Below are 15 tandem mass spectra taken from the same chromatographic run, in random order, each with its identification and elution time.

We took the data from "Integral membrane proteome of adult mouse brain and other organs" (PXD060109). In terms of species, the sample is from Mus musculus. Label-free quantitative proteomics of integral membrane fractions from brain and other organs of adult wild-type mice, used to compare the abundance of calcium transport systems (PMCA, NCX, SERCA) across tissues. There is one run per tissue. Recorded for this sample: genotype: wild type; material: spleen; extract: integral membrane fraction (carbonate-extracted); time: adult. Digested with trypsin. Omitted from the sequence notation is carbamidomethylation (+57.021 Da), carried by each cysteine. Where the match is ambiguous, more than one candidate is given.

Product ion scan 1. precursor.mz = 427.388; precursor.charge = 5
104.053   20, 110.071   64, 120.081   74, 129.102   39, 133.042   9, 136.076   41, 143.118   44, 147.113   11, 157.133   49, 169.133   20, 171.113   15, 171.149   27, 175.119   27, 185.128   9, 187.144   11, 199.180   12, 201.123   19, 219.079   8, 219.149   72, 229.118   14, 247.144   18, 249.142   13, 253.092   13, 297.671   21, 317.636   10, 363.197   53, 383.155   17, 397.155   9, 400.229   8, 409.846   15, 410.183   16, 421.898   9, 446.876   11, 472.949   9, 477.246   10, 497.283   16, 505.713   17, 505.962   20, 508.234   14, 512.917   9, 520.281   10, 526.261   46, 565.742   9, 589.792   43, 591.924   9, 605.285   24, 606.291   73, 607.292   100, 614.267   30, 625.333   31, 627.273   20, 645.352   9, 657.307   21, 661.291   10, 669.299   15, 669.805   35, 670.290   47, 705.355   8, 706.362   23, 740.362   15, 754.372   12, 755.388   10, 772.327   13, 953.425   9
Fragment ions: 175.119 is y1 +R, 363.197 is y3 +ST, 526.261 is y4 +Y, 657.307 is y5 +M, 772.327 is y6 +D, 508.234 is y8++ +DK, 565.742 is y9++ +D, 614.267 is y10++ +P, 409.846 is y10+++, 591.924 is y15+++, 104.053 is imm(M), 110.071 is imm(H), 136.076 is imm(Y), 410.183 is y10+++ 13C
Potential peptides:
1. LMDHGQSHPDDKDMYSTR - 99%
Recorded at 43.0 min

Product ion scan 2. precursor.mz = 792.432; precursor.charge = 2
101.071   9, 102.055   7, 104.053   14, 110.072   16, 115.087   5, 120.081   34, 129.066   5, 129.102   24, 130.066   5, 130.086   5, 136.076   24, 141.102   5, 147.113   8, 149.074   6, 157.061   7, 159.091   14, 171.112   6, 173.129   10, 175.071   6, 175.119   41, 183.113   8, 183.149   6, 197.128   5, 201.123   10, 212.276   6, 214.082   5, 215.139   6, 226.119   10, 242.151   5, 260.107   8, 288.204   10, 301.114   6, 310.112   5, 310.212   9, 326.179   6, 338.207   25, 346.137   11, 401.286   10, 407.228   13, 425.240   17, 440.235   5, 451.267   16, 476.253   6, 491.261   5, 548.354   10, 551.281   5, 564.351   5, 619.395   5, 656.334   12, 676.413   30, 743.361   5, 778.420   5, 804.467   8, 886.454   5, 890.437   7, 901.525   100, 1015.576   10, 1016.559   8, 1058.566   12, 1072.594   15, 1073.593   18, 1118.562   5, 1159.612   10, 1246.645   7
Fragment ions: 175.119 is y1 +R, 288.204 is y2 +I, 401.286 is y3 +L, 548.354 is y4 +F, 619.395 is y5 +A, 676.413 is y6 +G, 804.467 is y7 +Q, 901.525 is y8 +P, 451.267 is y8++, 1015.576 is y9 +N, 1072.594 is y10 +G, 1159.612 is y11 +S, 1246.645 is y12 +S, 338.207 is b3 +[Gln->pyro-Glu]-QLL, 425.240 is b4 +S, 407.228 is b4-H2O, 551.281 is b6-H2O, 890.437 is b9-H2O, 197.128 is a2, 310.212 is a3, 129.066 is internal-GA, 157.061 is internal-SS-H2O, 173.129 is internal-LS-CO, 175.071 is internal-SS, 183.113 is internal-LS-H2O, 201.123 is internal-LS, 226.119 is internal-PQ, 346.137 is internal-SSGN, 101.071 is imm(Q), 120.081 is imm(F), 1073.593 is y10 13C
Potential peptides:
1. [Gln->pyro-Glu]-QLLSSGNPQGAFLIR - 99%
Recorded at 128.2 min

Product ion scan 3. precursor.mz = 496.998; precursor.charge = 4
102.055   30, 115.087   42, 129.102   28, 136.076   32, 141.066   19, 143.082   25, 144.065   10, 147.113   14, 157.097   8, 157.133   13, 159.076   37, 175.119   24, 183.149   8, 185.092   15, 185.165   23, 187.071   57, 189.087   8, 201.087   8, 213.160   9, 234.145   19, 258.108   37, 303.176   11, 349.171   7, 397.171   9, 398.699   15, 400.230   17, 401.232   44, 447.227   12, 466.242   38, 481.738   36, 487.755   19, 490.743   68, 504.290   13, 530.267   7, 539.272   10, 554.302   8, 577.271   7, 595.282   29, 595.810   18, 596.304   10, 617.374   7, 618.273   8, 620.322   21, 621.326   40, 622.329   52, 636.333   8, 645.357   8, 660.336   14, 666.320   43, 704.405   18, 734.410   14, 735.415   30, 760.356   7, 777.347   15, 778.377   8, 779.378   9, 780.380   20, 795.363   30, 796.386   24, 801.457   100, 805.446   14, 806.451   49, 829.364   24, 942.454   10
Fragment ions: 175.119 is y1 +R, 303.176 is y2 +Q, 466.242 is y3 +Y, 595.282 is y4 +E, 666.320 is y5 +A, 795.363 is y6 +E, 400.230 is b3 +KRD, 796.386 is b7, 398.699 is b7++, 447.227 is b8++ +P, 490.743 is b9++ +S, 539.272 is b10++ +P, 595.810 is b11++ +L, 660.336 is b12++ +E, 577.271 is y4-H2O, 777.347 is y6-H2O, 778.377 is b7-H2O, 779.378 is b7-NH3, 481.738 is b9-H2O++, 530.267 is b10-H2O++, 397.171 is internal-DPPS, 102.055 is imm(E), 136.076 is imm(Y)
Potential peptides:
1. KRDPPSDPSPLEAEYQR - 99%
Likely also present: AASGTKEDPNLVPSISNKR (4+, m/z 496.77): 143.082 is b2, 504.290 is y4, 617.374 is y5, 704.405 is y6, 801.457 is y7
Recorded at 56.0 min

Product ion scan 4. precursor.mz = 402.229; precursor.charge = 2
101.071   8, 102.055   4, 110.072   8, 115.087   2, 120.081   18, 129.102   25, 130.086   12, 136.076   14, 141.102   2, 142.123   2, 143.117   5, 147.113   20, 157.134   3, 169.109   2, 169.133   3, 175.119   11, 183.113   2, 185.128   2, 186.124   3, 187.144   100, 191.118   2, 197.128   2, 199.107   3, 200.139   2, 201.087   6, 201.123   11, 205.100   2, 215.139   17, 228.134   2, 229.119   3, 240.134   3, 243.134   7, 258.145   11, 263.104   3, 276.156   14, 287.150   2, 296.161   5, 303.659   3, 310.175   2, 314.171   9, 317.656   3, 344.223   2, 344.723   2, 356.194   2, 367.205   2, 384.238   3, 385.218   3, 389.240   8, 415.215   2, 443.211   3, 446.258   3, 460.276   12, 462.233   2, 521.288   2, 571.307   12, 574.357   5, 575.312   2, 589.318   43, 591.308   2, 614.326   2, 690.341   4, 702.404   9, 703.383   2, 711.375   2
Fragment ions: 147.113 is y1 +K, 276.156 is y2 +E, 389.240 is y3 +L, 460.276 is y4 +A, 589.318 is y5 +E, 702.404 is y6 +L, 215.139 is b2 +TL, 415.215 is b4 +EA, 129.102 is y1-H2O, 130.086 is y1-NH3, 258.145 is y2-H2O, 571.307 is y5-H2O, 197.128 is b2-H2O, 187.144 is a2, 157.134 is internal-AL-CO, 185.128 is internal-AL, 201.087 is internal-EA, 243.134 is internal-LE, 296.161 is internal-LEA-H2O, 314.171 is internal-LEA, 443.211 is internal-EALE, 102.055 is imm(E)
Potential peptides:
1. TLEALEK - 99%
Recorded at 48.1 min

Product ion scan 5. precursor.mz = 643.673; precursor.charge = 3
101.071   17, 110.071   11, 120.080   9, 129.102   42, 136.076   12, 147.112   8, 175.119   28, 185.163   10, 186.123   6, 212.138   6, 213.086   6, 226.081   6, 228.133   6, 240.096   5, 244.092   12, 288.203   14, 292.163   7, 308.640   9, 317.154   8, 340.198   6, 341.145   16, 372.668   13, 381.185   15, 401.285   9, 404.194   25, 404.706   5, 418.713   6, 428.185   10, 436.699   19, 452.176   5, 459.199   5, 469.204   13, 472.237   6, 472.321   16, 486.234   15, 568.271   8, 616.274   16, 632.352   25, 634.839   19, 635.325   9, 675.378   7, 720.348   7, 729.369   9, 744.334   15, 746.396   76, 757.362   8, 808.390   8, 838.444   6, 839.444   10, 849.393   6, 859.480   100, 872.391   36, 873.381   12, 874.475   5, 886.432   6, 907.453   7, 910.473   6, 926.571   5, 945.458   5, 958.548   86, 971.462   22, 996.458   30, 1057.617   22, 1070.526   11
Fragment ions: 175.119 is y1 +R, 288.203 is y2 +I, 401.285 is y3 +I, 472.321 is y4 +A, 632.352 is y5 +C, 746.396 is y6 +N, 859.480 is y7 +I, 958.548 is y8 +V, 1057.617 is y9 +V, 404.194 is b3 +KM[Oxidation]Q, 616.274 is b5 +PD, 308.640 is b5++, 744.334 is b6 +Q, 372.668 is b6++, 872.391 is b7 +Q, 436.699 is b7++, 971.462 is b8 +V, 486.234 is b8++, 1070.526 is b9 +V, 729.369 is y6-NH3, 212.138 is b2-CH4SO, 340.198 is b3-CH4SO, 808.390 is b7-CH4SO, 428.185 is b7-NH3++, 213.086 is internal-PD, 228.133 is internal-QV, 244.092 is internal-DQ, 341.145 is internal-QPD, 459.199 is internal-INCA, 469.204 is internal-QPDQ, 568.271 is internal-PDQQV, 101.071 is imm(Q)
Potential peptides:
1. KM[Oxidation]QPDQQVVINCAIIR - 99%
Recorded at 78.4 min

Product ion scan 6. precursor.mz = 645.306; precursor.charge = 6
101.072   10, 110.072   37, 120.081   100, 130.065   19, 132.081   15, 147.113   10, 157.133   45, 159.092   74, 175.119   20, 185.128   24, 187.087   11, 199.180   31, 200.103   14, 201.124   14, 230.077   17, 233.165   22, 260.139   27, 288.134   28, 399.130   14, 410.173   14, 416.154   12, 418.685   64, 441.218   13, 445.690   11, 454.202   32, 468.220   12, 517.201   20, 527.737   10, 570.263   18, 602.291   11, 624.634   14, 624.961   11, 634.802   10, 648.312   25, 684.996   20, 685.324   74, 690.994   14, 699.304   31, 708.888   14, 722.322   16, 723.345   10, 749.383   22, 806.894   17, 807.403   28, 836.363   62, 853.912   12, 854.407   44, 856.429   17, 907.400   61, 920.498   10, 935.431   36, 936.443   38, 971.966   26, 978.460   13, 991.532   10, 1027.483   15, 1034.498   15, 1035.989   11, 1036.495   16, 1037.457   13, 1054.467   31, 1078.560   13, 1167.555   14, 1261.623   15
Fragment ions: 175.119 is y1 +R, 441.218 is y3 +HE, 570.263 is y4 +E, 699.304 is y5 +E, 935.431 is y7 +VH, 468.220 is y7++, 1034.498 is y8 +V, 1261.623 is y10 +NL, 749.383 is y12++ +HV, 806.894 is y13++ +D, 856.429 is y14++ +V, 936.443 is y15++ +C, 624.634 is y15+++, 971.966 is y16++ +A, 648.312 is y16+++, 1035.989 is y17++ +Q, 690.994 is y17+++, 200.103 is b2 +AQ, 722.322 is b7, 836.363 is b8 +N, 418.685 is b8++, 907.400 is b9 +A, 454.202 is b9++, 1054.467 is b10 +F, 527.737 is b10++, 1167.555 is b11 +I, 634.802 is b12++ +T, 1027.483 is y17-NH3++, 410.173 is b8-NH3++, 445.690 is b9-NH3++, 230.077 is internal-ND, 260.139 is internal-TW-CO, 288.134 is internal-TW, 416.154 is internal-WND, 517.201 is internal-TWND, 101.072 is imm(Q), 110.072 is imm(H), 120.081 is imm(F), 159.092 is imm(W), 1036.495 is y17++ 13C
Potential peptides:
1. AQAHAENNAFITWNDIQACVDHVNLVVHEEHER - 99%
Recorded at 133.3 min

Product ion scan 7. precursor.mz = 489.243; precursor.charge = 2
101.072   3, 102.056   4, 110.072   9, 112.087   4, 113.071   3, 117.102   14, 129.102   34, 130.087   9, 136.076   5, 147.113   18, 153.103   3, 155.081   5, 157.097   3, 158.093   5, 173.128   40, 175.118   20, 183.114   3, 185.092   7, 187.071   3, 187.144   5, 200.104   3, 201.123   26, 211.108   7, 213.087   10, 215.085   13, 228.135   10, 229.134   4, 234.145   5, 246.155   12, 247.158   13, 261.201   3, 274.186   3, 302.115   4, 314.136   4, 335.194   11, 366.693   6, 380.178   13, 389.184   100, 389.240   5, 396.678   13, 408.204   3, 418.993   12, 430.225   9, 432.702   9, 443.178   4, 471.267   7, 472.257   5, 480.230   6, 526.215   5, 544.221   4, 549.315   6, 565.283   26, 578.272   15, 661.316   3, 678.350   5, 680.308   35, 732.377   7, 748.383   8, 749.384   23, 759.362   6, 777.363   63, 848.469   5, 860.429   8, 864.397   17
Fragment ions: 147.113 is y1 +K, 234.145 is y2 +S, 335.194 is y3 +T, 565.283 is y5 +TE, 680.308 is y6 +D, 777.363 is y7 +P, 389.184 is y7++, 864.397 is y8 +S, 432.702 is y8++, 201.123 is b2 +IS, 129.102 is y1-H2O, 130.087 is y1-NH3, 380.178 is y7-H2O++, 183.114 is b2-H2O, 173.128 is a2, 157.097 is internal-SP-CO, 185.092 is internal-SP, 213.087 is internal-PD, 314.136 is internal-PDT, 443.178 is internal-PDTE, 544.221 is internal-PDTET, 102.056 is imm(E)
Potential peptides:
1. ISPDTETSK - 99%
Recorded at 23.9 min

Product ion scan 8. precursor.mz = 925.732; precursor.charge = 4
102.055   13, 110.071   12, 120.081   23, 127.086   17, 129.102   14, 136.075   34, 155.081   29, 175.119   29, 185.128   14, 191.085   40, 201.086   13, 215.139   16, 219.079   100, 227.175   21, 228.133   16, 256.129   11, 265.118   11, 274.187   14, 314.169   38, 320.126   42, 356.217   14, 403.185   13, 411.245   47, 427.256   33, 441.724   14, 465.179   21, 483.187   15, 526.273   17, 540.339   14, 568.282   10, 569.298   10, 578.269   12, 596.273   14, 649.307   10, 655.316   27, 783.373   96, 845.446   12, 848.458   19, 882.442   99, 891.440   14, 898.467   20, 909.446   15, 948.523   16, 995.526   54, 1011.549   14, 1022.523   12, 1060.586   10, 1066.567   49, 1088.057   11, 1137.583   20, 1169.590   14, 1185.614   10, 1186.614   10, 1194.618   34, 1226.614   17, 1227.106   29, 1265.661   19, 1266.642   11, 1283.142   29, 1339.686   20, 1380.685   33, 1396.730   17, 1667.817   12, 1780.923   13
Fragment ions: 175.119 is y1 +R, 274.187 is y2 +V, 411.245 is y3 +H, 526.273 is y4 +D, 655.316 is y5 +E, 783.373 is y6 +Q, 882.442 is y7 +V, 441.724 is y7++, 995.526 is y8 +L, 1066.567 is y9 +A, 1137.583 is y10 +A, 569.298 is y10++, 1194.618 is y11 +G, 1265.661 is y12 +A, 1380.685 is y13 +D, 1667.817 is y16 +TSV, 1780.923 is y17 +I, 1088.057 is y21++, 1169.590 is y22++ +Y, 1226.614 is y23++ +N, 1283.142 is y24++ +L, 1339.686 is y25++ +I, 219.079 is b2 +M[Oxidation]A, 320.126 is b3 +T, 483.187 is b4 +Y, 596.273 is b5 +L, 909.446 is b8 +AEL, 1022.523 is b9 +L, 155.081 is b2-CH4SO, 256.129 is b3-CH4SO, 465.179 is b4-H2O, 578.269 is b5-H2O, 649.307 is b6-H2O, 191.085 is a2, 568.282 is a5, 185.128 is internal-LA, 201.086 is internal-AE, 215.139 is internal-IT, 227.175 is internal-LL, 228.133 is internal-LN, 265.118 is internal-TY, 314.169 is internal-LAE, 356.217 is internal-ELL, 427.256 is internal-LAEL, 102.055 is imm(E), 110.071 is imm(H), 136.075 is imm(Y), 1227.106 is y23++ 13C
Potential peptides:
1. M[Oxidation]ATYLAELLILNYGTHVITSVDAGAALVQEDHVR - 99%
Recorded at 144.0 min

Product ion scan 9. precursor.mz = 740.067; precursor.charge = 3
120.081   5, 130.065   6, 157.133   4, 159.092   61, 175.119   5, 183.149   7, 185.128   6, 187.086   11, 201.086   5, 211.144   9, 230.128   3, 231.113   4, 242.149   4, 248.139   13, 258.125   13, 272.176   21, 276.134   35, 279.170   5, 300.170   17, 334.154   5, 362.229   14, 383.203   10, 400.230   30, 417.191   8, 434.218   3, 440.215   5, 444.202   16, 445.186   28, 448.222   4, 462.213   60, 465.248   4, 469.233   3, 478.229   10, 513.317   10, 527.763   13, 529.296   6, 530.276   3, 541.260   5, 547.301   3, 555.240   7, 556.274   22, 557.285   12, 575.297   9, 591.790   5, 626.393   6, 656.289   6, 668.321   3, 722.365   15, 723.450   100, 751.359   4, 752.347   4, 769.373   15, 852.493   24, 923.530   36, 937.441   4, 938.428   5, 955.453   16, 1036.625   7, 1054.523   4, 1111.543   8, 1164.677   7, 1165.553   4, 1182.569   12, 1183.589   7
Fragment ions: 175.119 is y1 +R, 400.230 is y4 +PGA, 513.317 is y5 +L, 626.393 is y6 +L, 723.450 is y7 +P, 362.229 is y7++, 852.493 is y8 +E, 923.530 is y9 +A, 1036.625 is y10 +I, 1164.677 is y12 +GA, 541.260 is b5, 656.289 is b6 +D, 769.373 is b7 +I, 955.453 is b8 +W, 1054.523 is b9 +V, 1111.543 is b10 +G, 1182.569 is b11 +A, 383.203 is y4-NH3, 751.359 is b7-H2O, 752.347 is b7-NH3, 937.441 is b8-H2O, 938.428 is b8-NH3, 1165.553 is b11-NH3, 157.133 is internal-AI-CO, 183.149 is internal-PL-CO, 185.128 is internal-AI, 201.086 is internal-AE, 211.144 is internal-PL, 242.149 is internal-GAI, 272.176 is internal-IW-CO, 300.170 is internal-IW, 440.215 is internal-PDNI, 555.240 is internal-PDNID, 668.321 is internal-PDNIDI, 159.092 is imm(W)
Potential peptides:
1. TPDNIDIWVGAIAEPLLPGAR - 98%
Recorded at 139.5 min

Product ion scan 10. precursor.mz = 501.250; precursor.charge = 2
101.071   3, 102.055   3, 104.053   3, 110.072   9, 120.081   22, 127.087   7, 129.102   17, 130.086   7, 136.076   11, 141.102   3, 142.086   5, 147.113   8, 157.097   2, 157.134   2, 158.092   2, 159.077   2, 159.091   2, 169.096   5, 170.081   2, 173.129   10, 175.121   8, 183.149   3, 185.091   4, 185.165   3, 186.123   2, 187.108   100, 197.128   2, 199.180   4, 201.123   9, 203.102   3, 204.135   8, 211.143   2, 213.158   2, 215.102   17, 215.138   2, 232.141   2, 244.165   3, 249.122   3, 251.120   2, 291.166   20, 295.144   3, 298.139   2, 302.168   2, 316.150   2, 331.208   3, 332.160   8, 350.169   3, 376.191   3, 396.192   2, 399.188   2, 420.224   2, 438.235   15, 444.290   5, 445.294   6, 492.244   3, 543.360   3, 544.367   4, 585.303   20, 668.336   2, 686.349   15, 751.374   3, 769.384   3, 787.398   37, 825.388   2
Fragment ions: 147.113 is y1 +K, 204.135 is y2 +G, 291.166 is y3 +S, 438.235 is y4 +F, 585.303 is y5 +F, 686.349 is y6 +T, 787.398 is y7 +T, 215.102 is b2 +DV, 316.150 is b3 +T, 129.102 is y1-H2O, 130.086 is y1-NH3, 186.123 is y2-H2O, 420.224 is y4-H2O, 668.336 is y6-H2O, 769.384 is y7-H2O, 298.139 is b3-H2O, 399.188 is b4-H2O, 187.108 is a2, 492.244 is precursor-H2O++, 173.129 is internal-VT-CO, 185.091 is internal-TT-H2O, 201.123 is internal-VT, 203.102 is internal-TT, 249.122 is internal-TF, 295.144 is internal-FF, 302.168 is internal-VTT, 332.160 is internal-TTF-H2O, 350.169 is internal-TTF, 396.192 is internal-TFF, 120.081 is imm(F)
Potential peptides:
1. DVTTFFSGK - 99%
Recorded at 95.5 min

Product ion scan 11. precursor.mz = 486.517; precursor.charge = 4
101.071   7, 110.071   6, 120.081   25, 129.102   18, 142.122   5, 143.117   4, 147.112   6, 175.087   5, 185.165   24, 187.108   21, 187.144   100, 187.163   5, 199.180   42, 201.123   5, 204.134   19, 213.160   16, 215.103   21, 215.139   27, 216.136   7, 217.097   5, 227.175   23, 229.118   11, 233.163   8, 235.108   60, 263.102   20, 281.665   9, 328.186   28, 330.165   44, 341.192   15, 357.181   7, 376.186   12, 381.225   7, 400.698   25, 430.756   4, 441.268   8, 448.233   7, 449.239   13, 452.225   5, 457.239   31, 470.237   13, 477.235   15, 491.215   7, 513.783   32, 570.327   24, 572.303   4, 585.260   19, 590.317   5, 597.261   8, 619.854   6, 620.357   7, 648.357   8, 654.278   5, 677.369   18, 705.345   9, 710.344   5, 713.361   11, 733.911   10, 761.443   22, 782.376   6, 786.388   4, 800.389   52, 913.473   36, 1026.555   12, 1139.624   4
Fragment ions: 147.112 is y1 +K, 204.134 is y2 +G, 341.192 is y3 +H, 470.237 is y4 +E, 585.260 is y5 +D, 713.361 is y6 +K, 357.181 is y6++, 800.389 is y7 +S, 400.698 is y7++, 913.473 is y8 +L, 457.239 is y8++, 1026.555 is y9 +L, 513.783 is y9++, 570.327 is y10++ +L, 619.854 is y11++ +V, 677.369 is y12++ +D, 733.911 is y13++ +I, 215.139 is b2 +TL, 330.165 is b3 +D, 477.235 is b4 +F, 590.317 is b5 +I, 705.345 is b6 +D, 129.102 is y1-H2O, 187.108 is y2-NH3, 452.225 is y4-H2O, 782.376 is y7-H2O, 448.233 is y8-H2O++, 572.303 is b5-H2O, 187.144 is a2, 449.239 is a4, 648.357 is precursor+++, 185.165 is internal-VL-CO, 199.180 is internal-LL-CO, 201.123 is internal-LS, 213.160 is internal-VL, 215.103 is internal-DV, 216.136 is internal-SK, 227.175 is internal-LL, 229.118 is internal-LD, 235.108 is internal-DF-CO, 263.102 is internal-DF, 328.186 is internal-IDV, 376.186 is internal-LDF, 441.268 is internal-IDVL, 491.215 is internal-DFID, 110.071 is imm(H), 120.081 is imm(F), 620.357 is y11++ 13C
Potential peptides:
1. TLDFIDVLLLSKDEHGK - 99%
Recorded at 133.3 min

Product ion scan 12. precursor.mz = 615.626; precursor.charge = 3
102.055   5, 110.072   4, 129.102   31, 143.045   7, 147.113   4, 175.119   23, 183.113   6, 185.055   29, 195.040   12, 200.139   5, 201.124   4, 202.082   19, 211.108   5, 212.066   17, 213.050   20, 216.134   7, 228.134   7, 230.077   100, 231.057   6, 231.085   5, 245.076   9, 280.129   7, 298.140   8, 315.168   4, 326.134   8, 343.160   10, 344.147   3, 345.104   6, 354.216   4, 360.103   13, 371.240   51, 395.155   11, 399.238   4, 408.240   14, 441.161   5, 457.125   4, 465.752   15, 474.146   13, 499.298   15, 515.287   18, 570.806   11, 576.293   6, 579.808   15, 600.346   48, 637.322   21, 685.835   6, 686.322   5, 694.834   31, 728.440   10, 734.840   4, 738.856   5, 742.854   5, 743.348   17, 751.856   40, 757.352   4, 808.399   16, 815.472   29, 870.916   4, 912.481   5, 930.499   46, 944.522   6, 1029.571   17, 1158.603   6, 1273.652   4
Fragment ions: 175.119 is y1 +R, 371.240 is y3 +PV, 499.298 is y4 +Q, 600.346 is y5 +T, 728.440 is y6 +K, 815.472 is y7 +S, 408.240 is y7++, 930.499 is y8 +D, 465.752 is y8++, 1029.571 is y9 +V, 515.287 is y9++, 1158.603 is y10 +E, 579.808 is y10++, 637.322 is y11++ +D, 694.834 is y12++ +D, 751.856 is y13++ +N, 808.399 is y14++ +L, 230.077 is b2 +DN, 343.160 is b3 +L, 354.216 is y3-NH3, 399.238 is y7-H2O++, 912.481 is y8-H2O, 570.806 is y10-H2O++, 685.835 is y12-H2O++, 686.322 is y12-NH3++, 742.854 is y13-H2O++, 743.348 is y13-NH3++, 212.066 is b2-H2O, 213.050 is b2-NH3, 326.134 is b3-NH3, 202.082 is a2, 315.168 is a3, 200.139 is internal-NL-CO, 216.134 is internal-SK, 228.134 is internal-NL, 245.076 is internal-DE, 344.147 is internal-DEV, 345.104 is internal-NDD, 360.103 is internal-DDE, 474.146 is internal-NDDE, 102.055 is imm(E)
Potential peptides:
1. DNLNDDEVDSKTQPVR - 99%
Recorded at 50.0 min

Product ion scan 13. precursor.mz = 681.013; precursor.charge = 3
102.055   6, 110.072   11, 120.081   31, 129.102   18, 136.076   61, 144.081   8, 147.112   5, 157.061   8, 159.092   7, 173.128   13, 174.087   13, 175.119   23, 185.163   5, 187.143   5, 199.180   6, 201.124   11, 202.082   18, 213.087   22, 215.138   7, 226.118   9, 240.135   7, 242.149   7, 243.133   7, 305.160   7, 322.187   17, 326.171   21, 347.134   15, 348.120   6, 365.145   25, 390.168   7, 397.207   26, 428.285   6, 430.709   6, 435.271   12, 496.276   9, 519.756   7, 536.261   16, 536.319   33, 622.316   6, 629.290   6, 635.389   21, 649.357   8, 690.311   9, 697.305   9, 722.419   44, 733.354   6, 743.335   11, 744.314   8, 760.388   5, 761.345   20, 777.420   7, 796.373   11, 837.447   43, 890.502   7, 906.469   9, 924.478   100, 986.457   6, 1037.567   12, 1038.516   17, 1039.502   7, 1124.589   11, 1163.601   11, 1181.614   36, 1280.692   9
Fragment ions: 175.119 is y1 +R, 322.187 is y2 +F, 435.271 is y3 +I, 536.319 is y4 +T, 635.389 is y5 +V, 722.419 is y6 +S, 837.447 is y7 +D, 924.478 is y8 +S, 1037.567 is y9 +L, 1124.589 is y10 +S, 1181.614 is y11 +G, 1280.692 is y12 +V, 202.082 is b2 +NS, 365.145 is b3 +Y, 690.311 is b6 +PDL, 761.345 is b7 +A, 305.160 is y2-NH3, 906.469 is y8-H2O, 1163.601 is y11-H2O, 347.134 is b3-H2O, 348.120 is b3-NH3, 743.335 is b7-H2O, 744.314 is b7-NH3, 986.457 is b10-H2O, 174.087 is a2, 733.354 is a7, 173.128 is internal-SL-CO, 187.143 is internal-TI-CO, 201.124 is internal-SL, 213.087 is internal-PD, 215.138 is internal-TI, 326.171 is internal-PDL, 397.207 is internal-PDLA, 496.276 is internal-PDLAV, 120.081 is imm(F), 136.076 is imm(Y)
Potential peptides:
1. NSYPDLAVGSLSDSVTIFR - 99%
Recorded at 131.8 min

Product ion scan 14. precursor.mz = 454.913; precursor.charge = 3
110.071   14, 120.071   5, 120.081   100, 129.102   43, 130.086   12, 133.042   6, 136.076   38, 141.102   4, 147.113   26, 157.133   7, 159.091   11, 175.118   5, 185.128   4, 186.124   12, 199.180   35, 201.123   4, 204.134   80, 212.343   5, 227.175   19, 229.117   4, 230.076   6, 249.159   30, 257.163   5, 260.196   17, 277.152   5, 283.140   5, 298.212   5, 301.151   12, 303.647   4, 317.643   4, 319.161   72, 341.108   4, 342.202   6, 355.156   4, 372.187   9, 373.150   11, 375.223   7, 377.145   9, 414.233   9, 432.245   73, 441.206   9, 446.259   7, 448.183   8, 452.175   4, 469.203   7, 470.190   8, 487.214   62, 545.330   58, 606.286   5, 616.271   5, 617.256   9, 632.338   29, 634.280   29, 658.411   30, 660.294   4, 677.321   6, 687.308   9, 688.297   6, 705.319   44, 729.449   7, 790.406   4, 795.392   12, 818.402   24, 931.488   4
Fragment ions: 147.113 is y1 +K, 204.134 is y2 +G, 319.161 is y3 +D, 432.245 is y4 +I, 545.330 is y5 +I, 658.411 is y6 +L, 729.449 is y7 +A, 372.187 is b3 +KEN, 487.214 is b4 +D, 634.280 is b5 +F, 317.643 is b5++, 705.319 is b6 +A, 818.402 is b7 +L, 931.488 is b8 +I, 129.102 is y1-H2O, 130.086 is y1-NH3, 186.124 is y2-H2O, 301.151 is y3-H2O, 414.233 is y4-H2O, 355.156 is b3-NH3, 469.203 is b4-H2O, 470.190 is b4-NH3, 616.271 is b5-H2O, 617.256 is b5-NH3, 687.308 is b6-H2O, 688.297 is b6-NH3, 606.286 is a5, 677.321 is a6, 790.406 is a7, 157.133 is internal-AL-CO, 185.128 is internal-AL, 199.180 is internal-LI-CO, 201.123 is internal-ID-CO, 227.175 is internal-LI, 229.117 is internal-ID, 230.076 is internal-ND, 298.212 is internal-ALI, 342.202 is internal-IID, 377.145 is internal-NDF, 448.183 is internal-NDFA, 120.081 is imm(F)
Potential peptides:
1. KENDFALIIDGK - 99%
Recorded at 93.5 min

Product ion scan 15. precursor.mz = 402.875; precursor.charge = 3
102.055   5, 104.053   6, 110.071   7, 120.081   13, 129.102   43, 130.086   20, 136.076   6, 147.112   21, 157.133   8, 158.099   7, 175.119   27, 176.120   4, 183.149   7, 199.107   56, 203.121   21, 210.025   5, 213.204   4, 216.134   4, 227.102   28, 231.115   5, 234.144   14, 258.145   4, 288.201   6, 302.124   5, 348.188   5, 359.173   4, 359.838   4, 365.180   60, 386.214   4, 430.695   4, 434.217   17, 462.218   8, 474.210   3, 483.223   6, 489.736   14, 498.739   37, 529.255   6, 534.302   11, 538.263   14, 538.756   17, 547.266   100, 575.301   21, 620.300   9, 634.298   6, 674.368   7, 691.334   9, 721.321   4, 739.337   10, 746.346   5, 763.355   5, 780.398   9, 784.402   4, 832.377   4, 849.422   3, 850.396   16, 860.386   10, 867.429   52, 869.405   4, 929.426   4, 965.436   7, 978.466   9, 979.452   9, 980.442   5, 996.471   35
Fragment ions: 147.112 is y1 +K, 234.144 is y2 +S, 348.188 is y3 +N, 780.398 is y6 +FRE, 867.429 is y7 +S, 434.217 is y7++, 996.471 is y8 +E, 498.739 is y8++, 547.266 is y9++ +P, 365.180 is y9+++, 129.102 is y1-H2O, 130.086 is y1-NH3, 216.134 is y2-H2O, 849.422 is y7-H2O, 850.396 is y7-NH3, 978.466 is y8-H2O, 979.452 is y8-NH3, 489.736 is y8-H2O++, 538.263 is y9-H2O++, 538.756 is y9-NH3++, 183.149 is a2, 199.107 is internal-PE-CO, 227.102 is internal-PE, 746.346 is internal-PESFRE, 102.055 is imm(E), 120.081 is imm(F)
Potential peptides:
1. IPESFRENSK - 99%
Recorded at 40.4 min